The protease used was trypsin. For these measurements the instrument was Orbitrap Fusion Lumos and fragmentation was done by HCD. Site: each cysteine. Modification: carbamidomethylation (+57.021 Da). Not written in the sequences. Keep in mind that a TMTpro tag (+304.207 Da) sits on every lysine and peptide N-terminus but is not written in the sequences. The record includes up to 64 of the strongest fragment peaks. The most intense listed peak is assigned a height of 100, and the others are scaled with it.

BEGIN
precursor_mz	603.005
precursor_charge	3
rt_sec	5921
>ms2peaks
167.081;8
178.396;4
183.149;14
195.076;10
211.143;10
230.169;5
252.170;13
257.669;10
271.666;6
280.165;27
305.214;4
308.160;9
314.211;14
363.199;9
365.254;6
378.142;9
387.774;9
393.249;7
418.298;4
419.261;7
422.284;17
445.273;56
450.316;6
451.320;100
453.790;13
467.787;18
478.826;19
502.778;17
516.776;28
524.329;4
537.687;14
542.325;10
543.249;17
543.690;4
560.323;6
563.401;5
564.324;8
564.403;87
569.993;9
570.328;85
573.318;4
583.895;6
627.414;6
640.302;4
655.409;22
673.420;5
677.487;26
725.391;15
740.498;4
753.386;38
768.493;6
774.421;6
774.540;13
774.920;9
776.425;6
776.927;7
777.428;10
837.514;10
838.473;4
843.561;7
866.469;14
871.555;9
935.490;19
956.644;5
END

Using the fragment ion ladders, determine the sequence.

The precursor at m/z 603.005 with charge 3+ has a neutral mass of 1805.993 Da.

y fragments, read from the C-terminus, starting with one water and one proton (19.018):
y1 451.320: +432.302 = K(+304.21)
y2 564.403: +113.083 = L/I
y3 677.487: +113.084 = L/I
y4 774.540: +97.053 = P
From the final y ion to the full peptide (MH+): 1032.46 = a stretch of undetermined residues

b series, N-terminal end first, starting from the mass of a proton (1.007):
b ion 543.249: +542.242 = a stretch of undetermined residues
b ion 640.302: +97.053 = P
b ion 753.386: +113.084 = L/I
b ion 866.469: +113.083 = L/I

b 866.469 plus y 774.540 differs from the neutral mass plus two protons by 167.00 = S(+79.97)

Putting the steps together: [gap 542.242]PLLS[+79.9663]PLLK. This is not a full sequence. L stands for leucine or isoleucine, which have the same mass.

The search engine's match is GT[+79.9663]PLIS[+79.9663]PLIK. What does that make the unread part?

[+304.2071]-GT[+79.9663] weighs 542.243, for the gap of 542.242.
Whole peptide: calculated 1805.995 Da, measured 1805.993.

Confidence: 99%
Peak assignments:
451.320	y1
564.403	y2
677.487	y3
774.540	y4
387.774	y4^2+
543.249	b2
640.302	b3
753.386	b4
866.469	b5
843.561	y5-H3PO4
422.284	y5-H3PO4^2+
956.644	y6-H3PO4
478.826	y6-H3PO4^2+
583.895	y8-H3PO4^2+
445.273	b2-H3PO4
542.325	b3-H3PO4
655.409	b4-H3PO4
768.493	b5-H3PO4
935.490	b6-H3PO4
725.391	a4
838.473	a5
183.149	int(PL-CO)
211.143	int(PL)
378.142	int(IS[+79.9663]P)
305.214	cleaved tag